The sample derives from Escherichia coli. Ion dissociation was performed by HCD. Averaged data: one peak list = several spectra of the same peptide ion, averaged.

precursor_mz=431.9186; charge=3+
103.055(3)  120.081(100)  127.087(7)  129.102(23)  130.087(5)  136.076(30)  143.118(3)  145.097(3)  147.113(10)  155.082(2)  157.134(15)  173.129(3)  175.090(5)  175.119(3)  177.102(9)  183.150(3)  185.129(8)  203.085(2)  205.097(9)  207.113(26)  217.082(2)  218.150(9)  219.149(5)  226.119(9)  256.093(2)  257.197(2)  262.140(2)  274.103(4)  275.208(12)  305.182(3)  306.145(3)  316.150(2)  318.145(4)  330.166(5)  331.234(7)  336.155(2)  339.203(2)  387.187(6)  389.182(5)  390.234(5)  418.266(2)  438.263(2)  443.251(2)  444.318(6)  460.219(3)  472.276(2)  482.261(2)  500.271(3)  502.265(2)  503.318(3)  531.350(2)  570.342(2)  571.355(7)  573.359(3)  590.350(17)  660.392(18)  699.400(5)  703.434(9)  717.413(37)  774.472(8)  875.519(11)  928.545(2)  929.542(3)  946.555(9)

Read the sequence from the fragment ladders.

The 3+ precursor ion, m/z 431.9186, has neutral mass 1292.734 Da.

Start at 19.018 (water plus a proton) and follow the y series from the C-terminus:
y1 147.113: +128.095 = K
y2 275.208: +128.095 = K
y3 390.234: +115.026 = D
y4 503.318: +113.084 = L/I
y5 590.350: +87.032 = S
y6 703.434: +113.084 = L/I
y7 774.472: +71.038 = A
y8 875.519: +101.047 = T
y9 946.555: +71.036 = A
End of the y ladder to MH+: 347.19 = a gap, not read here

Putting the steps together: [gap 347.19]ATALSLDKK. This is not a full sequence. Mass does not tell L from I, so L stands for either.

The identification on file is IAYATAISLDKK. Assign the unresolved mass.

Gap 347.19 -> IAY (347.185)
The peptide's calculated mass is 1292.734 Da.

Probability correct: 99%
Ion assignments:
- y1-H2O, 129.102
- y1-NH3, 130.087
- imm Y, 136.076
- y1, 147.113
- a2, 157.134
- b2, 185.129
- y2-H2O, 257.197
- y2, 275.208
- internal AYA, 306.145
- internal SLD, 316.150
- internal YAT-H2O, 318.145
- internal YAT, 336.155
- y3, 390.234
- y8^2+, 438.263
- b5-H2O, 502.265
- y4, 503.318
- y5, 590.350
- y6, 703.434
- y7, 774.472
- y8, 875.519
- y9-H2O, 928.545
- y9, 946.555